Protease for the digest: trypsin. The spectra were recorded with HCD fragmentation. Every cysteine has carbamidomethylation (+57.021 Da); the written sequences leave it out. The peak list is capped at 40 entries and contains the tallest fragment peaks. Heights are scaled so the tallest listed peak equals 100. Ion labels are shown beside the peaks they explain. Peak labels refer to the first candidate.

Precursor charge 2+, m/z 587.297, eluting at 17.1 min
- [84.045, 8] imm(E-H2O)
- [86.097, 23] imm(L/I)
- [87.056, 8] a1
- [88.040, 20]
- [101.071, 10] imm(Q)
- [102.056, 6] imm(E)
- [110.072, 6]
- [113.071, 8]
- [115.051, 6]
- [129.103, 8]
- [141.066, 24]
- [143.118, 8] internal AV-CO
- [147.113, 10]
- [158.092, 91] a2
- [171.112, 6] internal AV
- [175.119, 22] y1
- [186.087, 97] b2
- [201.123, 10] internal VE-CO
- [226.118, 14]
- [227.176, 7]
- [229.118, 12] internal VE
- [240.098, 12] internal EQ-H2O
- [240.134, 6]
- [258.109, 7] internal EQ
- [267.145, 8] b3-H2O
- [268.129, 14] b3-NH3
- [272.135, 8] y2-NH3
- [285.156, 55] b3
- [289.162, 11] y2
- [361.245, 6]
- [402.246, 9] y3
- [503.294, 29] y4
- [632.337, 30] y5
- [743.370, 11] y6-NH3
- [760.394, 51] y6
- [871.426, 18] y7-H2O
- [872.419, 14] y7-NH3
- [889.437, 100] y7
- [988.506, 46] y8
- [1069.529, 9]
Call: NAVEQETLNR [99%]
Formula: C47H80N16O19
Calculated mass: 1172.5786 Da
Bonds covered: 8 of 9
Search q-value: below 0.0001
Precursor neutral mass: 1172.579 Da
Residues the ladder does not order: N1-A2